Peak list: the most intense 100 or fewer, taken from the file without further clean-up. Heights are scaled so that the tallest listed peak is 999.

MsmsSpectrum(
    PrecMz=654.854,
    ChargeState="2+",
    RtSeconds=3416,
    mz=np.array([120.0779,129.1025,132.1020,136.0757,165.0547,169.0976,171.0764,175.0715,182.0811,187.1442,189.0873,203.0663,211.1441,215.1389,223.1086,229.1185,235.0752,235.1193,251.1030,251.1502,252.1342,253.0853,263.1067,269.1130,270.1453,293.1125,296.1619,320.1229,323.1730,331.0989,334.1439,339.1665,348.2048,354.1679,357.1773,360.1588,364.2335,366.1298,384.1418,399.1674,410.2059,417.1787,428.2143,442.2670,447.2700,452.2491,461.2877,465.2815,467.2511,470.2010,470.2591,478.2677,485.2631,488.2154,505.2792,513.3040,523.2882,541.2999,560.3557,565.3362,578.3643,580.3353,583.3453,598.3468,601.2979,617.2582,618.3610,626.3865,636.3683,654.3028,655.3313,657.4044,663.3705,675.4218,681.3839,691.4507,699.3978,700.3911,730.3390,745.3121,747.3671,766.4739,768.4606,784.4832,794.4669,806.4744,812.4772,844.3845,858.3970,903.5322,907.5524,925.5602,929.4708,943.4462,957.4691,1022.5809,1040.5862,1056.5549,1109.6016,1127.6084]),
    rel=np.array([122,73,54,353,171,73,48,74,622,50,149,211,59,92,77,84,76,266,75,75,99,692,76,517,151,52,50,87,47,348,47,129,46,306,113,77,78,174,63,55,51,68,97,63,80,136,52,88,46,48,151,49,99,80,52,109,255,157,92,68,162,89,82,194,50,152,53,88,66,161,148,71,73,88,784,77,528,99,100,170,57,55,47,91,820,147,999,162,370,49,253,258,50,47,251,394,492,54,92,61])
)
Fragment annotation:
  136.0757 Imm-Y
  175.0715 internal-DS-CO
  182.0811 y1+
  187.1442 internal-IT-CO
  203.0663 internal-DS
  215.1389 internal-IT
  229.1185 internal-ID
  235.1193 b2+
  251.1030 y2-H2O+
  251.1502 internal-HI
  269.1130 y2+
  348.2048 internal-PHI
  354.1679 b3-H2O+
  364.2335 internal-HII
  366.1298 y3-H2O+
  384.1418 y3+
  461.2877 internal-PHII
  465.2815 internal-HIIT
  467.2511 b4-H2O+
  485.2631 b4+
  580.3353 b5-H2O+
  598.3468 b5+
  675.4218 internal-PHIITL
  681.3839 b6-H2O+
  699.3978 b6+
  784.4832 a7+
  794.4669 b7-H2O+
  812.4772 b7+
  907.5524 b8-H2O+
  925.5602 b8+
  1022.5809 b9-H2O+
  1040.5862 b9+
  1109.6016 b10-H2O+
  1127.6084 b10+
Peptide: HPHIITLIDSY
Reliability: near certain, 99%
Modifications: none; Chemical formula: C61H93N15O17; Calculated mass: 1307.6874 Da; Share of listed intensity explained: 54%; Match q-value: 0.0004; From protein: Phosphorylase b kinase gamma catalytic chain, liver/testis isoform (PHKG2, P15735); Taxon: Homo sapiens; Neutral mass: 1307.693 Da; Order not fixed by the main ion series: H1-P2, H3-I4

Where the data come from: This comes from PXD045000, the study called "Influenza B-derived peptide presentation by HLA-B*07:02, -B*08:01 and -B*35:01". Origin (species): Homo sapiens. Peptides analyzed as is, no protease digest. The instrument was Q Exactive.